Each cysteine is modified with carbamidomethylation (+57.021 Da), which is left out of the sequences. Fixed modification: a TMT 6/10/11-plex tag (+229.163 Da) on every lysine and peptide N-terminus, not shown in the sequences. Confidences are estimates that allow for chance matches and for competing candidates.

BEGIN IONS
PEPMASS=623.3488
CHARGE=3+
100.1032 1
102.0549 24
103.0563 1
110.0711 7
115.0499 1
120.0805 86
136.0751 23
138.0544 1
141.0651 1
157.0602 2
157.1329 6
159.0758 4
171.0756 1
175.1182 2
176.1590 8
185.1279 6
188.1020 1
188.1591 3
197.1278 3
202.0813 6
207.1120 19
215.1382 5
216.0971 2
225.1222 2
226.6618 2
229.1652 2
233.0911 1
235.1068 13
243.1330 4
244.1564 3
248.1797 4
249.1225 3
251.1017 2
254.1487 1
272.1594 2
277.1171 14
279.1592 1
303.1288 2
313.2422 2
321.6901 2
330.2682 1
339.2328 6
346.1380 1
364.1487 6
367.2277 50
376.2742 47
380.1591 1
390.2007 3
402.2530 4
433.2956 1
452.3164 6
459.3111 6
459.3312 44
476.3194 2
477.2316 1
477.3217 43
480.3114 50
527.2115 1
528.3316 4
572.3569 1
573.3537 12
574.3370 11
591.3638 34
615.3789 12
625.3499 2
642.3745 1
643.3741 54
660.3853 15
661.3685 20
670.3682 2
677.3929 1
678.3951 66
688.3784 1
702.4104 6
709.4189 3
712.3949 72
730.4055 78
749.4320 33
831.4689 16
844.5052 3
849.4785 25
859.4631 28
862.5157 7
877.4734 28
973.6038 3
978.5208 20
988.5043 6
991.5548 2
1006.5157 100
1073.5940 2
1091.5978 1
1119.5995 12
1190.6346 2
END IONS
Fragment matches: 102.0549: imm(E); 110.0711: imm(H); 120.0805: imm(F); 136.0751: imm(Y); 141.0651: int AS-H2O; 157.1329: int LA-CO; 159.0758: int AS; 185.1279: int LA; 188.1020: int NT-CO; 202.0813: int SN; 207.1120: int SF-CO; 215.1382: int EL-CO; 216.0971: int NT; 225.1222: int EL-H2O; 233.0911: int YS-H2O; 235.1068: int SF; 243.1330: int EL; 249.1225: int FE-CO; 251.1017: int YS; 254.1487: int LAS-H2O; 272.1594: int LAS; 277.1171: int FE; 303.1288: int SNT; 339.2328: a1; 346.1380: int SFE-H2O; 364.1487: int SFE; 367.2277: b1; 376.2742: y1; 390.2007: int FEL; 452.3164: a2; 459.3111: y2-H2O; 477.2316: int SFEL; 477.3217: y2; 480.3114: b2; 527.2115: int YSFE; 573.3537: y3-H2O; 574.3370: y3-NH3; 591.3638: y3; 615.3789: a3; 643.3741: b3; 660.3853: y4-H2O; 661.3685: y4-NH3; 678.3951: y4; 702.4104: a4; 712.3949: b4-H2O; 730.4055: b4; 749.4320: y5; 844.5052: y6-H2O; 849.4785: a5; 859.4631: b5-H2O; 862.5157: y6; 877.4734: b5; 978.5208: a6; 988.5043: b6-H2O; 991.5548: y7; 1006.5157: b6; 1091.5978: a7; 1119.5995: b7; 1190.6346: b8
Ranking:
1) HIYSFELASNTK (very high, 99%)
PTMs: only the fixed ones
Elemental formula: C80[13C]8H136N18[15N]2O24
Calculated monoisotopic mass: 1867.0245 Da
Precursor error: +0.0 ppm
Intensity explained: 90%
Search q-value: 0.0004
Protein's organism: Nematostella vectensis

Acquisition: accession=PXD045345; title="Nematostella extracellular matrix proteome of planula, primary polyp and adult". Species sampled: Nematostella vectensis. The sample: material: decellularized mesoglea (extracellular matrix). The digestion used trypsin. Note that the instrument was Q Exactive.